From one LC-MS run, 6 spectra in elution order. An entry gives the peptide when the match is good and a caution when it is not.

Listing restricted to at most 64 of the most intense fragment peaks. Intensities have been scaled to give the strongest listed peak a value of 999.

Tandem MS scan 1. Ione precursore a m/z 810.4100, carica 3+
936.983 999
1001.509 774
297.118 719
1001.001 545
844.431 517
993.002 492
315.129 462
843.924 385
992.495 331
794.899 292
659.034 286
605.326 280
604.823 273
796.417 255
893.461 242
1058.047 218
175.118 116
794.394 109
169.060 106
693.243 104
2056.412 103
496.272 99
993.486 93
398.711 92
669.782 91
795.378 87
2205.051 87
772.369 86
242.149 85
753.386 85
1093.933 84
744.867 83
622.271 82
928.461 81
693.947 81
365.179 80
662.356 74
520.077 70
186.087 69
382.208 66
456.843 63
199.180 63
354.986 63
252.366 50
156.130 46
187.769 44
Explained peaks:
169.060 → b2-H2O
175.118 → y1
186.087 → GQ internal
242.149 → QI internal
297.118 → b3-H2O
315.129 → b3
398.711 → y7²⁺
496.272 → y4
604.823 → y11²⁺
605.326 → y11²⁺ 13C
794.394 → y14²⁺
796.417 → y7
843.924 → y15²⁺
844.431 → y15²⁺ 13C
893.461 → y16²⁺
928.461 → y17-NH3²⁺
936.983 → y17²⁺
992.495 → y18-H2O²⁺
993.002 → y18-NH3²⁺
1001.509 → y18²⁺
1058.047 → y19²⁺
Proposed sequence: EGQIQ[Deamidated]SVVTYDLALDSGRPHSR [likely]; else EGQIQSVVTYDLALDSGRPHSR isolated at M+1 [unlikely]
Deamidation and a 13C precursor both add about 1 Da.

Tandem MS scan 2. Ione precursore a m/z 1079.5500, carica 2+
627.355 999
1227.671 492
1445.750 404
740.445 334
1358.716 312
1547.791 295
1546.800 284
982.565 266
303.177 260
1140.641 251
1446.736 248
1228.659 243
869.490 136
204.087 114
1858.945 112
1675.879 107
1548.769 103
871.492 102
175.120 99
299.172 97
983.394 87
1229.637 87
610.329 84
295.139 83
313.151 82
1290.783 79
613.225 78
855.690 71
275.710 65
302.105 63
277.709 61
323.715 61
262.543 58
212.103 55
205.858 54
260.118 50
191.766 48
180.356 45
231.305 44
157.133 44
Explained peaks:
157.133 → a2
175.120 → y1
212.103 → NP internal
295.139 → PSQ-H2O internal
299.172 → b3
303.177 → y3
313.151 → PSQ internal
610.329 → y6-NH3
627.355 → y6
740.445 → y7
869.490 → y8
982.565 → y9
1140.641 → y11
1227.671 → y12
1358.716 → y13
1445.750 → y14
1546.800 → y15
1547.791 → y15 13C
1858.945 → y18
Proposed sequence: ALNPSQTSMSGTLELPNIGAR isolated at M+1 [probable]

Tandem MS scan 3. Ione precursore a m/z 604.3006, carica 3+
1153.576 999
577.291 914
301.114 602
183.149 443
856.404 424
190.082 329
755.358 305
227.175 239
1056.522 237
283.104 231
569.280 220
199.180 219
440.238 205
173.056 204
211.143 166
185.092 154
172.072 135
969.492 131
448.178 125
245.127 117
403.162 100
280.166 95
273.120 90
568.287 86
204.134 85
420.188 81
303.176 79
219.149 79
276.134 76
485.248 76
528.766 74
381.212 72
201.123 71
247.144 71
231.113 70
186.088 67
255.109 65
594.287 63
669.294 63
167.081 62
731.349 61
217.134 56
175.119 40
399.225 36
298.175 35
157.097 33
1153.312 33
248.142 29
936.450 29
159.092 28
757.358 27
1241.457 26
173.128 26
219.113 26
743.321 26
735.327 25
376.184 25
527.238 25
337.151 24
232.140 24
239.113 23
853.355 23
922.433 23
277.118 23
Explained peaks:
157.097 → PS-CO internal
159.092 → imm W
167.081 → PS-H2O internal
173.056 → b2
173.128 → SI-CO internal
175.119 → y1
183.149 → PI-CO internal
185.092 → PS internal
186.088 → GQ internal
201.123 → SI internal
211.143 → PI internal
217.134 → FP-CO internal
232.140 → y2
245.127 → FP internal
273.120 → a3
276.134 → y5-H2O²⁺
280.166 → IPS-H2O internal
283.104 → b3-H2O
298.175 → IPS internal
301.114 → b3
303.176 → y3
399.225 → PSIT internal
420.188 → y7-NH3²⁺
440.238 → y4
448.178 → b4
485.248 → y8²⁺
528.766 → y9²⁺
568.287 → y10-H2O²⁺
569.280 → y5
577.291 → y10²⁺
856.404 → y7
969.492 → y8
1056.522 → b10
1153.576 → y10
Proposed sequence: N[Deamidated]GQFPIPSITWEHAGR [probable]; else NGQ[Deamidated]FPIPSITWEHAGR [unlikely]
The doubt is over which residue is modified.

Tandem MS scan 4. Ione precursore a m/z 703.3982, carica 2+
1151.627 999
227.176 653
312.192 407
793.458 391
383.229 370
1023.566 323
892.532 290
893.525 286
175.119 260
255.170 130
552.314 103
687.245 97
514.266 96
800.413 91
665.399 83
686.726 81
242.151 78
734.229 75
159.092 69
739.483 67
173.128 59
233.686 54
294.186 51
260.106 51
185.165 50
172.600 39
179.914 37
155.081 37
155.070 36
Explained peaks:
175.119 → y1
227.176 → a2
242.151 → QI internal
255.170 → b2
260.106 → GAM internal
312.192 → b3
383.229 → b4
514.266 → b5
552.314 → y4
665.399 → y5
793.458 → y6
892.532 → y7
1023.566 → y8
1151.627 → y10
Proposed sequence: [Acetyl]-IVGAMVQIITYR [confident]

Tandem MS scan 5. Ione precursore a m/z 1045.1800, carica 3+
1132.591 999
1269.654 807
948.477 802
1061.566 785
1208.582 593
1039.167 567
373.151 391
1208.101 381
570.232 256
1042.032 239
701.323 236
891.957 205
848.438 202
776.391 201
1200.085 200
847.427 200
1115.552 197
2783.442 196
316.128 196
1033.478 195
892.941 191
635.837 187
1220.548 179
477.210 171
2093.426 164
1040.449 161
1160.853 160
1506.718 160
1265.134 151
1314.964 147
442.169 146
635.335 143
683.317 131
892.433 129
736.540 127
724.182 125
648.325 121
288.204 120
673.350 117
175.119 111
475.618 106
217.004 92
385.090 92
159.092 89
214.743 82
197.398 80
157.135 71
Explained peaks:
159.092 → imm W
175.119 → y1
288.204 → y2
316.128 → b3-NH3
373.151 → b4-NH3
477.210 → b5
635.335 → y12²⁺
635.837 → y12²⁺ 13C
648.325 → y6
701.323 → b7-NH3
776.391 → y7
847.427 → y8
892.433 → y17²⁺
892.941 → y17²⁺ 13C
948.477 → y9
1033.478 → b10-H2O
1039.167 → parent-H2O³⁺
1061.566 → y10
1115.552 → y20²⁺
1132.591 → y11
1200.085 → y22-NH3²⁺
1208.582 → y22²⁺
1220.548 → b11-NH3
1265.134 → y23²⁺
1269.654 → y12
Proposed sequence: QGFGSQLGEFWLGN[Deamidated]DNIHALTAQGSSELR [possible]; else QGFGSQLGEFWLGNDN[Deamidated]IHALTAQGSSELR [possible]
The doubt is over which residue is modified.

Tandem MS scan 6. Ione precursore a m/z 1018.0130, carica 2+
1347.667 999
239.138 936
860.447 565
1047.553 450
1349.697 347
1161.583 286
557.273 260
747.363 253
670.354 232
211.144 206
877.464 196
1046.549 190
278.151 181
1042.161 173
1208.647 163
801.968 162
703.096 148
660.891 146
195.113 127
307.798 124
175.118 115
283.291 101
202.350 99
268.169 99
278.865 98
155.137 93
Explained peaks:
175.118 → y1
239.138 → b2-H2O
557.273 → b5-H2O
670.354 → b6-H2O
747.363 → y6
860.447 → y7
1046.549 → y9
1161.583 → y10
1347.667 → y11
Proposed sequence: [Acetyl]-LTGFNIWDSVLSNEEIR [probable]

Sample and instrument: The specimen is from Homo sapiens. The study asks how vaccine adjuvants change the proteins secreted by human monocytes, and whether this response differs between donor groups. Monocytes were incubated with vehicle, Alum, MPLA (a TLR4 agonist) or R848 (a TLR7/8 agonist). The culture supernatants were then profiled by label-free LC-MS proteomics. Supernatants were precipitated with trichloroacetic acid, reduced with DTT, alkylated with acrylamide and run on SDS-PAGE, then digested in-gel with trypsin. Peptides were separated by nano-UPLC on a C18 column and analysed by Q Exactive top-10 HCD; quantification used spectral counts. Recorded for this sample: material: monocyte culture supernatant (secretome); method: SDS-PAGE in-gel digest, nanoLC-MS/MS Q Exactive HCD, label-free. The protein sample was treated with trypsin for digestion. Tandem mass spectra were obtained by HCD.